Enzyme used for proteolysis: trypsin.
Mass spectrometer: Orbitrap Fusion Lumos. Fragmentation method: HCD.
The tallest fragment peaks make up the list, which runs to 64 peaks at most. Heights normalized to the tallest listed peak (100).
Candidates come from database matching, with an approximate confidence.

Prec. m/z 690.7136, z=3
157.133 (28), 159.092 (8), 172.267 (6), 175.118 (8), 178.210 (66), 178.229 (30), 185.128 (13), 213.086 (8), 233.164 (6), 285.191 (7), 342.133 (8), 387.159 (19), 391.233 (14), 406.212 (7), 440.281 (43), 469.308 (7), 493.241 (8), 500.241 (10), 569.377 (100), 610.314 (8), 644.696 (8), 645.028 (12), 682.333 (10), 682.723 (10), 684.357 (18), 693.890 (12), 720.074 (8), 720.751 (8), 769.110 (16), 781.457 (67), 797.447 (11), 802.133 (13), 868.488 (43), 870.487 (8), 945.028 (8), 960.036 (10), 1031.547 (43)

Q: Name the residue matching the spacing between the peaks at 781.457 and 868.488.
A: The gap equals 87.031 and corresponds to serine (S), which has a residue mass of 87.032.

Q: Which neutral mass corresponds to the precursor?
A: 2069.119 Da; that is (m/z − 1.00728) times 3.

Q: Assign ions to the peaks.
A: y1 175.118 | y5 569.377 | y5^2+ 285.191 | y7 781.457 | y7^2+ 391.233 | y8 868.488 | y9 1031.547 | y11^2+ 693.890 | b2 185.128 | b6 684.357 | b7 797.447 | a2 157.133 | internal PD 213.086 | internal K[GG]YS 493.241

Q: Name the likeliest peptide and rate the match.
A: ALEEQLLK[GG]YSPDPVVVR
Assignment confidence: 0.99
Close rivals: none close